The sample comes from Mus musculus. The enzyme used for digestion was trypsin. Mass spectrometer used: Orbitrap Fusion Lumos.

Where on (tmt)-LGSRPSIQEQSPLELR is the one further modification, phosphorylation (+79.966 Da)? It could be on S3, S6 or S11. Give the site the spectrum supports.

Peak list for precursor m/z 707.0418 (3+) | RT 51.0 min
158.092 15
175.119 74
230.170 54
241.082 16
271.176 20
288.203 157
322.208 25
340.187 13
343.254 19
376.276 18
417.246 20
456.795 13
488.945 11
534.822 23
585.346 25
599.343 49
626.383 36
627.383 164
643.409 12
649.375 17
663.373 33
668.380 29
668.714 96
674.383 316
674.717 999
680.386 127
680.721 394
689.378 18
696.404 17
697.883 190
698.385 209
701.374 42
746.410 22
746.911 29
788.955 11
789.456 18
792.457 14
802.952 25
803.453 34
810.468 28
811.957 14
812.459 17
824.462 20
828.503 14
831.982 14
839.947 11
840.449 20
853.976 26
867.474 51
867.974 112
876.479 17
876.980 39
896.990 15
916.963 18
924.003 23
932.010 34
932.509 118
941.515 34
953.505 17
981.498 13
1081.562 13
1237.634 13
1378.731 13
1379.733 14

The fragment evidence, b8^2 at 534.822, b9^2 at 599.343 and b10^2 at 663.373, agrees with S11 but not with S6. b4^2 at 322.208, b9^2 at 599.343 and b10^2 at 663.373 can be explained by S11 but not by S3. The location is S11: (tmt)-LGSRPSIQEQS(ph)PLELR.

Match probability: 99%
Assignments: 158.092 is y1-NH3; 175.119 is y1; 230.170 is tag ion; 271.176 is y2-NH3; 288.203 is y2; 322.208 is b4^2; 340.187 is internal-PLE; 343.254 is b1; 417.246 is y3; 534.822 is b8^2; 599.343 is b9^2; 626.383 is b4-NH3; 627.383 is y5; 643.409 is b4; 663.373 is b10^2; 674.383 is precursor-H3PO4^3; 696.404 is y6-H3PO4; 697.883 is b11-H3PO4^2; 698.385 is b11-H3PO4^2+i; 746.410 is b12-H3PO4^2; 746.911 is b12-H3PO4^2+i; 802.952 is b13-H3PO4^2; 803.453 is b13-H3PO4^2+i; 810.468 is b6-NH3; 824.462 is y7-H3PO4; 839.947 is y15-H3PO4^2; 840.449 is y15-H3PO4^2+i; 867.474 is b14-H3PO4^2; 953.505 is y8-H3PO4; 1081.562 is y9-H3PO4; 1378.731 is y12-H3PO4; 1379.733 is y12-H3PO4+i